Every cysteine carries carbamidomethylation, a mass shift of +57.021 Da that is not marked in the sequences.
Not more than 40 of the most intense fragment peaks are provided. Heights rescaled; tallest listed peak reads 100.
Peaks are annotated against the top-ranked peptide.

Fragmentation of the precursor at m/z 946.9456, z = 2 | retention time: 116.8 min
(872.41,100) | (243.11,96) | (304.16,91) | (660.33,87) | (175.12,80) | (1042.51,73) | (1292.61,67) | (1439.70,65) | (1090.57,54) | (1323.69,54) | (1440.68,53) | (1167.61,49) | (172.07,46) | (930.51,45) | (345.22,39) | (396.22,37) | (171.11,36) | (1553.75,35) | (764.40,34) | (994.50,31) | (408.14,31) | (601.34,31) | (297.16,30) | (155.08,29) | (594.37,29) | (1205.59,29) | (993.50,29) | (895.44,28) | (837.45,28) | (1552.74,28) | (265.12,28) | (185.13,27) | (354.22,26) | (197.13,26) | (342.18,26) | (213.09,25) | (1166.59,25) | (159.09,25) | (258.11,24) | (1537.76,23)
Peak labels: y1+ 175.12; y3+ 345.22; y7+ 837.45; y10+ 1166.59; b3+ 408.14; a2+ 265.12
Leading candidate: YEDYGVESIIYTDIGR
Certainty: strong
Mods: none
Formula: C85H125N19O30
Calculated mass: 1891.8840 Da
Cleavages seen: 5 of 15
Observed mass: 1891.877 Da
Order not shown by the fragments: Y1-D3, Y4-V6, E7-I9, I10-D13, I14-G15

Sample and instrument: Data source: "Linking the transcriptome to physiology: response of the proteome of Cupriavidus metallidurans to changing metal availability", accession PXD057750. The origin of the sample is Cupriavidus metallidurans CH34. Experimental condition: medium: Tris-buffered mineral salt medium with sodium gluconate. The protein sample was treated with trypsin for digestion. MS2 spectra: HCD, acquired on Orbitrap Exploris 480.